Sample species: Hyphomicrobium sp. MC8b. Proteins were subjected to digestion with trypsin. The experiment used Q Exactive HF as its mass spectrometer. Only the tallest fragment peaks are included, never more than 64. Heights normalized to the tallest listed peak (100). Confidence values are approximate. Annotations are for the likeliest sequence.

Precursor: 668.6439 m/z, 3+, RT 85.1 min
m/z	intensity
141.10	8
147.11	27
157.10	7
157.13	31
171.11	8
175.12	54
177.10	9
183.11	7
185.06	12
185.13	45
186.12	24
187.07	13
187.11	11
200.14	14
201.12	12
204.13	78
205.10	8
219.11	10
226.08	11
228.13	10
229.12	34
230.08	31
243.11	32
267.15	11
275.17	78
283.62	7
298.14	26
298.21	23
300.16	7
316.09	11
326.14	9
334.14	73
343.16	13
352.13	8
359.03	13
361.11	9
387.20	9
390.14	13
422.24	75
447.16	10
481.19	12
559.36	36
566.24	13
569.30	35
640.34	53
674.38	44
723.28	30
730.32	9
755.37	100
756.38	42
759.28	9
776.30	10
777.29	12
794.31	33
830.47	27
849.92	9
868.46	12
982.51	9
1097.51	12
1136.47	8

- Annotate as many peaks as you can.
  y1 147.11; AL-CO internal 157.13; GF-CO internal 177.10; AL internal 185.13; y2-H2O 186.12; DA internal 187.07; y2-NH3 187.11; NI-CO internal 200.14; LD-CO internal 201.12; y2 204.13; GF internal 205.10; AF internal 219.11; b2-NH3 226.08; NI internal 228.13; LD internal 229.12; DN internal 230.08; b2 243.11; y3 275.17; ALD internal 300.16; GFE internal 334.14; LDN internal 343.16; M(ox)GF internal 352.13; b3 390.14; y4 422.24; b4 447.16; y5 569.30; y6 640.34; b6 723.28; b7-CH4SO 730.32; y7 755.37; b7-H2O 776.30; b7-NH3 777.29; b7 794.31; y8 868.46; b10 1136.47

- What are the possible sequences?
  1. NQM(ox)GFEALDNIDAFFAGK 99%